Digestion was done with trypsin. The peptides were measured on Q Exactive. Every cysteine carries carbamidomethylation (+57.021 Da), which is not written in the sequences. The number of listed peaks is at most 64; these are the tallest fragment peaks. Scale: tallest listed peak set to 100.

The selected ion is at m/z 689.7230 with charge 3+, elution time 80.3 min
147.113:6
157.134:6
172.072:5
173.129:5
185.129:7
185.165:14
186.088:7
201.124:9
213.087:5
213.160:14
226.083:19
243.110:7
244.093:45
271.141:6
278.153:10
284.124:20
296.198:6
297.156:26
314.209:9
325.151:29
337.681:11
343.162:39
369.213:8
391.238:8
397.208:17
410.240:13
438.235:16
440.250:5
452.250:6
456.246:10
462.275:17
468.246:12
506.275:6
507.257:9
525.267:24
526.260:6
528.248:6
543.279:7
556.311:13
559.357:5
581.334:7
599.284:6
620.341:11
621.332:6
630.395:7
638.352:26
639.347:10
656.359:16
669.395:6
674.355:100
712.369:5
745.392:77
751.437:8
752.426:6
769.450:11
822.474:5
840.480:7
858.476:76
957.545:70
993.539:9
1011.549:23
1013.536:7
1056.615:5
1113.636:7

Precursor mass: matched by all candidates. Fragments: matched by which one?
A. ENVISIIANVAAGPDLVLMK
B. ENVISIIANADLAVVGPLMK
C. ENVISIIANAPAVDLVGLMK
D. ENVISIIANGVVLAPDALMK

D: ENVISIIANGVVLAPDALMK.

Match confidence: 99%
Marked peaks:
147.113,y1
157.134,internal-IA-CO
172.072,internal-NG
173.129,internal-IS-CO
185.129,internal-IA
185.165,internal-VI-CO
186.088,internal-AN
201.124,internal-IS
213.087,internal-PD
213.160,internal-VI
226.083,b2-H2O
243.110,internal-ANG
244.093,b2
271.141,internal-NGV
278.153,y2
284.124,internal-APD
296.198,internal-ISI-H2O
314.209,internal-ISI
325.151,b3-H2O
337.681,y6++
343.162,b3
391.238,y3
397.208,internal-LAPD
438.235,b4-H2O
456.246,b4
462.275,y4
525.267,b5-H2O
528.248,internal-PDALM
543.279,b5
638.352,b6-H2O
639.347,b6-H2O isotope
656.359,b6
674.355,y6
745.392,y7
751.437,b7-H2O
752.426,b7-NH3
769.450,b7
822.474,b8-H2O
840.480,b8
858.476,y8
957.545,y9
993.539,b10-H2O
1011.549,b10
1056.615,y10
1113.636,y11